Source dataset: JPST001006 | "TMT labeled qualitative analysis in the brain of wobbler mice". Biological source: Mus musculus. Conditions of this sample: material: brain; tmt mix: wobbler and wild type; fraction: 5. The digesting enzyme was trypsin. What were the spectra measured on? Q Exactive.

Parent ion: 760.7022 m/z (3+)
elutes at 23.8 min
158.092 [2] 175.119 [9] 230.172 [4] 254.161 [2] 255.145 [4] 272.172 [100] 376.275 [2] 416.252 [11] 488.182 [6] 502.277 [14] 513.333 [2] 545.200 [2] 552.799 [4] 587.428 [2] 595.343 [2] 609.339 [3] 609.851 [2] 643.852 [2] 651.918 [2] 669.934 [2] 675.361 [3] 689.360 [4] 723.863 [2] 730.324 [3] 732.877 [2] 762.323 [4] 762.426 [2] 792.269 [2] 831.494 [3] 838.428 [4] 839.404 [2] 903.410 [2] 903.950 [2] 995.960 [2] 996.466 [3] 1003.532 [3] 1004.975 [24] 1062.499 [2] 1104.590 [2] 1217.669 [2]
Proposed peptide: [TMT6plex]-K[TMT6plex]EDGDTIC[Carbamidomethyl]SGPGMSDPR - 0.99
Calculated mass: 2279.0928 Da; Mass error: -3.5 ppm; Cleavages seen: 11 of 16; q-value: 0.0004; From protein: CLIP-associating protein 2 (Clasp2, Q8BRT1); Species: Mus musculus; Order not shown by the fragments: E2-D3, G4-D5, G10-G12, S14-D15
Interpreted peaks: y1 (175.119); y2 (272.172); y9 (903.410); b1 (587.428); b3 (831.494); b3²⁺ (416.252); b5 (1003.532); b5²⁺ (502.277); b6 (1104.590); b6²⁺ (552.799); b7 (1217.669); b7²⁺ (609.339); b8²⁺ (689.360); b9²⁺ (732.877); b12²⁺ (838.428); b13²⁺ (903.950); b15²⁺ (1004.975); y1-NH3 (158.092); y2-H2O (254.161); y2-NH3 (255.145); b9-H2O²⁺ (723.863); b15-H2O²⁺ (995.960); b15-NH3²⁺ (996.466); int. PGMSD (488.182); tag ion (230.172)